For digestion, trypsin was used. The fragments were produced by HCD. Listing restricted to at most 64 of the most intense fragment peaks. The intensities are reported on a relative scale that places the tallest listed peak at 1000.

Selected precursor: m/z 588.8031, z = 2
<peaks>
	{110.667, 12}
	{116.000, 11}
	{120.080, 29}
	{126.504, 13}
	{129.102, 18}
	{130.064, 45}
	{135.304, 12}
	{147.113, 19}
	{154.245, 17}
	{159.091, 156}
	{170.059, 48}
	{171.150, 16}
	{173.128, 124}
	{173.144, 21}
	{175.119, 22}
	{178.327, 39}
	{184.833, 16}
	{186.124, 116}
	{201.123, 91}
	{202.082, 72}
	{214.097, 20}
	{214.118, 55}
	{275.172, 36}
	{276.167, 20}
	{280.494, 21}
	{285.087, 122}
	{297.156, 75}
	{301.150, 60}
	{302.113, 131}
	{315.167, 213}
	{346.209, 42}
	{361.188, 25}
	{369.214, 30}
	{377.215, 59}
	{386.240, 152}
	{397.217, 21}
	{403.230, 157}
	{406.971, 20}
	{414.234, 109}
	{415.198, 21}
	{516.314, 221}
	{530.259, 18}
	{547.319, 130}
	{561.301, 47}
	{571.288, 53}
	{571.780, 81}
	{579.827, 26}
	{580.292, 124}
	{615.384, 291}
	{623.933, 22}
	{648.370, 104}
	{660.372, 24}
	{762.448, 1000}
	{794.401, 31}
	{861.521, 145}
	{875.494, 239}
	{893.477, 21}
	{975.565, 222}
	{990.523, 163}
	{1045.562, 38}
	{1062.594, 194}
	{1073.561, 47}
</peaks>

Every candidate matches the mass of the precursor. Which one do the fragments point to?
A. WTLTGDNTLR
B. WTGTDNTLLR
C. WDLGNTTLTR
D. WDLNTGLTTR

D
The b and y ions that match come to 2 for A, 2 for B, 6 for C and 9 for D.

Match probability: 99%
Ions assigned: imm. W (159.091), y1 (175.119), y2 (276.167), b2 (302.113), y3 (377.215), b3 (415.198), y5 (547.319), prec-NH3^2 (580.292), y6 (648.370), y8 (875.494), y9 (990.523)